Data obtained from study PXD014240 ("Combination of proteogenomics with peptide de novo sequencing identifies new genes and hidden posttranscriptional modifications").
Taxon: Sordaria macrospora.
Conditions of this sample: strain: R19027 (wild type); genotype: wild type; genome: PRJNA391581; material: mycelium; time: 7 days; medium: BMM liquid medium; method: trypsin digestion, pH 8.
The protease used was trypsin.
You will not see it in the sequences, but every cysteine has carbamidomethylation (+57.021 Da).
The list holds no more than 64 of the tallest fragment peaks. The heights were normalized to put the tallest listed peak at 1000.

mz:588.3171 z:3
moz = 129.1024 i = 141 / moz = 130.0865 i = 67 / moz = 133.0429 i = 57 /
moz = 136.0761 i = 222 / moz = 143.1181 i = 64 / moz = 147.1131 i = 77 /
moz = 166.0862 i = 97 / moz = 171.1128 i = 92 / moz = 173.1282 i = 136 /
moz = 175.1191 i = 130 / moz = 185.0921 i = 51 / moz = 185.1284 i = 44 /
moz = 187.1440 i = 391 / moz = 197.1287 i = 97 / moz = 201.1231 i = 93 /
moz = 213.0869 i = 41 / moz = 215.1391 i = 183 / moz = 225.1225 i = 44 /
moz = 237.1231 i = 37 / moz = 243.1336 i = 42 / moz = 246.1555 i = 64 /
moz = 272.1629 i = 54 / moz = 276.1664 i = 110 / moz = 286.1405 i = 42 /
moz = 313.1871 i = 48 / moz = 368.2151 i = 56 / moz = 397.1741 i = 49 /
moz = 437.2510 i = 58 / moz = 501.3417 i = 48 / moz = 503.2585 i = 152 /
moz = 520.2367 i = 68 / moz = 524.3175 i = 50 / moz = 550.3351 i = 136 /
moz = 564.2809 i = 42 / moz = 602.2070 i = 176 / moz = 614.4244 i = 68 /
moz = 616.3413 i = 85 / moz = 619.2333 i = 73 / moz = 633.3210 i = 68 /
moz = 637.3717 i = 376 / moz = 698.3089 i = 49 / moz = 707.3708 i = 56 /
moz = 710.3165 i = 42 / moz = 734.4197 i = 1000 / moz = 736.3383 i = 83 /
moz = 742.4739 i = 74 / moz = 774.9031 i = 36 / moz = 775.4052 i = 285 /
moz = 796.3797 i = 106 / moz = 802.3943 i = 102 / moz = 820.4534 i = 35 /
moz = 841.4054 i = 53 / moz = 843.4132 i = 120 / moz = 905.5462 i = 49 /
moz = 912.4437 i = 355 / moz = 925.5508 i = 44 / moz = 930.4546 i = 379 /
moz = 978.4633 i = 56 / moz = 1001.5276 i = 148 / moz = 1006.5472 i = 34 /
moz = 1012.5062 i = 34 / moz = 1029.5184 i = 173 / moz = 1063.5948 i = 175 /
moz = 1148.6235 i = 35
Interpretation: TLLDREDSVPSLYVR - firm
Mods: none
Molecular formula: C77H127N21O26
Calculated monoisotopic mass: 1761.9261 Da
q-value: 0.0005
Protein's organism: Sordaria macrospora
Residues the ladder does not order: T1-L2, L3-D7, Y13-V14
Explained peaks: 175.1191 = y1; 437.2510 = y3; 550.3351 = y4; 637.3717 = y5; 734.4197 = y6; 774.9031 = y13^2; 215.1391 = b2; 843.4132 = b7; 930.4546 = b8; 1029.5184 = b9; 197.1287 = b2-H2O; 912.4437 = b8-H2O; 187.1440 = a2; 1001.5276 = a9; 185.0921 = int. PS; 136.0761 = immonium Y
Apparently also in the isolation window: SLAEFTAHKELETVYLEDTR [z=4] - 201.1231 = b2; 272.1629 = b3; 276.1664 = y2; 520.2367 = y4; 633.3210 = y5; 796.3797 = y6